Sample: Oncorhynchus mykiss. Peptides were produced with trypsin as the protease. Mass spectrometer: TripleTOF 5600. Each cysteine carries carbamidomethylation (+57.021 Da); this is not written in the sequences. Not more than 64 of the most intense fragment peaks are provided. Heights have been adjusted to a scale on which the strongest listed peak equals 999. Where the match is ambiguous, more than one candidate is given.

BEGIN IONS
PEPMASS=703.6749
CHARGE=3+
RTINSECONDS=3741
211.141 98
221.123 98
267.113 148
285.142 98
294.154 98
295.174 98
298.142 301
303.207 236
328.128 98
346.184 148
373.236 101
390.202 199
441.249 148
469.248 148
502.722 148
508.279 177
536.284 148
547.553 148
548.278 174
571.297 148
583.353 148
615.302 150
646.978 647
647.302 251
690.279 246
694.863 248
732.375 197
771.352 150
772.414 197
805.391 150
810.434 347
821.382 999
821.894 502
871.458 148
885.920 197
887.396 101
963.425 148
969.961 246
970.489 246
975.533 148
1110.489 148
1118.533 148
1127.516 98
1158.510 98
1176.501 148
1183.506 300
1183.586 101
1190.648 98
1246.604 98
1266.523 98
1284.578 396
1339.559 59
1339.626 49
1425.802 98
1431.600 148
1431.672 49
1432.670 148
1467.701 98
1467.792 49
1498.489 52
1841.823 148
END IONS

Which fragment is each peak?
y3: 303.207
y6: 732.375
y8: 963.425
y10: 1183.506
y11: 1284.578
y14++: 821.382
y15++: 885.920
y16: 1841.823
y17++: 969.961
y17+++: 646.978
int PAE: 298.142
int PAEPL: 508.279

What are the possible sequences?
  GIPAEPLFTGYCAHEYKGV [confident]